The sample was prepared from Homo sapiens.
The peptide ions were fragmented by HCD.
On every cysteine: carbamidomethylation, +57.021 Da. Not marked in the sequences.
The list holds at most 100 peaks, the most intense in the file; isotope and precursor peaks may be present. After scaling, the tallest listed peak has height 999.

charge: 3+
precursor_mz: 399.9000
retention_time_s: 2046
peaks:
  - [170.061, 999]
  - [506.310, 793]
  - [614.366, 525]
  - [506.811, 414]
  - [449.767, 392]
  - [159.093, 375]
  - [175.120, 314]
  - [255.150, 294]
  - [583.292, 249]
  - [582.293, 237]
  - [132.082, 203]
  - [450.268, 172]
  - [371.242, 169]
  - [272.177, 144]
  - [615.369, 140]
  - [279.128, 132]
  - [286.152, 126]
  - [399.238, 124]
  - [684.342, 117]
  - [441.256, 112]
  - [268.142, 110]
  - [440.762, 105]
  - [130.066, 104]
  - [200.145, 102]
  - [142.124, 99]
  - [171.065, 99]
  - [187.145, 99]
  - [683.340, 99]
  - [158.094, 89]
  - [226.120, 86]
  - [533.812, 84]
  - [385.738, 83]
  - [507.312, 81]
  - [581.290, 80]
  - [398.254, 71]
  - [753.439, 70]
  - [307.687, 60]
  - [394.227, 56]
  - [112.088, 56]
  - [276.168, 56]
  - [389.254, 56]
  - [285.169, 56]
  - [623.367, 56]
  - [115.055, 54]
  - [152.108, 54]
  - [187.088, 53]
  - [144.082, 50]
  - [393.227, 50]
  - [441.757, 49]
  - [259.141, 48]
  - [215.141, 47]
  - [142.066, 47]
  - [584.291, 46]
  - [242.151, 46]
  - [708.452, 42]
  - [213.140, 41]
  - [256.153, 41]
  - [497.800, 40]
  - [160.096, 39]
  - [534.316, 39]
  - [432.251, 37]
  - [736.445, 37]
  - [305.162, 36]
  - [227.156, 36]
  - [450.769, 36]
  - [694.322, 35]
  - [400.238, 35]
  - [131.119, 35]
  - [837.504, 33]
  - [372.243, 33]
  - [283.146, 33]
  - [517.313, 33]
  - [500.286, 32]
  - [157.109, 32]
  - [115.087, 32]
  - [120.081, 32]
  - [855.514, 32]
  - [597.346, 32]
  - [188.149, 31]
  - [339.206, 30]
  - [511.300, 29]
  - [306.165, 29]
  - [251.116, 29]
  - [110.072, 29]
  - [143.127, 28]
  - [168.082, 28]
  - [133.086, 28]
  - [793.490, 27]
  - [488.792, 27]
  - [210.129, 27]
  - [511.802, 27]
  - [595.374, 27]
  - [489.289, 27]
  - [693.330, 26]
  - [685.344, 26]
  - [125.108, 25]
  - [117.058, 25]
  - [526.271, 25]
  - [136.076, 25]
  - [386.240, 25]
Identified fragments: [(112.088, "Imm-R-NH3"), (157.109, "y1-H2O"), (158.094, "y1-NH3"), (159.093, "Imm-W"), (160.096, "Imm-W M+1"), (175.120, "y1"), (187.145, "internal LT-CO"), (188.149, "internal LT-CO M+1"), (215.141, "internal LT"), (226.120, "internal PQ"), (242.151, "internal LQ"), (259.141, "y2-NH3"), (272.177, "a2"), (276.168, "y2"), (285.169, "internal QR"), (307.687, "y5^2+"), (339.206, "internal PQL"), (371.242, "y3-H2O"), (372.243, "y3-H2O M+1"), (385.738, "y6^2+"), (386.240, "y6^2+ M+1"), (389.254, "y3"), (394.227, "precursor-NH3^3+"), (398.254, "internal LQR"), (440.762, "y7-H2O^2+"), (441.256, "y7-NH3^2+"), (441.757, "y7-NH3^2+ M+1"), (449.767, "y7^2+"), (450.268, "y7^2+ M+1"), (450.769, "y7^2+ M+2"), (497.800, "y8-NH3^2+"), (500.286, "y4-NH3"), (506.310, "y8^2+"), (506.811, "y8^2+ M+1"), (507.312, "y8^2+ M+2"), (517.313, "y4"), (614.366, "y5"), (615.369, "y5 M+1"), (753.439, "y6-NH3")]
Likeliest peptide: WLQRPQLTR (very high)
Mods: none; Calculated monoisotopic mass: 1196.6778 Da; Mass error: +0.3 ppm; Bonds covered: 8 of 8; Species: Homo sapiens; Order not shown by the fragments: none